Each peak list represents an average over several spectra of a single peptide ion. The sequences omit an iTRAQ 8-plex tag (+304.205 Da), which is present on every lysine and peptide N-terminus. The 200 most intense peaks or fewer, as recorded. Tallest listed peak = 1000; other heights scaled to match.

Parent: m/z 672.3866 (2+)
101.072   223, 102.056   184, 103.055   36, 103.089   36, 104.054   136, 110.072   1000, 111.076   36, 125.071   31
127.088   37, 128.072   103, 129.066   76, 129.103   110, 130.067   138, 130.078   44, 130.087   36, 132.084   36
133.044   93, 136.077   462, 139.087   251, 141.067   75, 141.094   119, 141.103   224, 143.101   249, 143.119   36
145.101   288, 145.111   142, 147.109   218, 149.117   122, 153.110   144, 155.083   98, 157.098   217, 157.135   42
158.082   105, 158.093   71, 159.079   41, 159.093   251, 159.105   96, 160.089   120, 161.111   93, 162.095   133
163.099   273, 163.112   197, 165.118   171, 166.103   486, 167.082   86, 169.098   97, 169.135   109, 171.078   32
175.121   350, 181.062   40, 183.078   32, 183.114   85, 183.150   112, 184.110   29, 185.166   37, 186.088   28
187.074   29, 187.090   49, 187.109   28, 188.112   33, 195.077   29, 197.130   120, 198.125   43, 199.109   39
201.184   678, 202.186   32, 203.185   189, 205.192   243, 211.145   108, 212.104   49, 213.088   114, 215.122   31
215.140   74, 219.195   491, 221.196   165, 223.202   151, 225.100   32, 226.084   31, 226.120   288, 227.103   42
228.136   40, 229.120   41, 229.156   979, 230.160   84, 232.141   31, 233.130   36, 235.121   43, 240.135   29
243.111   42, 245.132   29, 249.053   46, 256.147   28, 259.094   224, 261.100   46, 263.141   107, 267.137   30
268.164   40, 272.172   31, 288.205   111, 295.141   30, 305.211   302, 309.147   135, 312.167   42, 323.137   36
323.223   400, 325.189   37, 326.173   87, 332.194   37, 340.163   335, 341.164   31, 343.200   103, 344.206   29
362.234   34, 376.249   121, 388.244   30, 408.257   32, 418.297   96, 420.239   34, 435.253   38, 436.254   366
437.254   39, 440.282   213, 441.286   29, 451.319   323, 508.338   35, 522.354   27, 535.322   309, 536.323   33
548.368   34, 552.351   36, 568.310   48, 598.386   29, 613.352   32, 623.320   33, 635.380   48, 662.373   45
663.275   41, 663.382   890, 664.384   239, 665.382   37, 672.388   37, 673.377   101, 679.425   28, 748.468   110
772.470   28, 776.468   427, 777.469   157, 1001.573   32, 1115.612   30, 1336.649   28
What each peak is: 229.16 is y2; 663.38 is b3; 776.47 is b4; 436.25 is b1; 535.32 is b2; 305.21 is cleaved tag; 664.38 is b3 isotope; 101.07 is imm. Q; 777.47 is b4 isotope; 104.05 is imm. M; 748.47 is a4; 211.15 is y2-H2O; 343.20 is y3; 326.17 is y3-NH3; 230.16 is y2 isotope; 568.31 is y5; 635.38 is a3; 437.25 is b1 isotope; 665.38 is b3 2nd isotope; 672.39 is parent++; 325.19 is y3-H2O; 536.32 is b2 isotope; 408.26 is a1; 1001.57 is b6; 1115.61 is b7; 344.21 is y3 isotope
Likeliest peptide: MVQIPQNPL
Posterior probability: 99%
Next best: none
Molecular formula: C53[13C]7H102N15[15N]O16S
Calculated monoisotopic mass: 1342.7586 Da
Matched intensity: 26%
Bonds covered: 6 of 8
Protein's organism: Escherichia coli
Order not shown by the fragments: P5-Q6, P8-L9

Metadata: The sample originates from Escherichia coli. Which fragmentation method? HCD.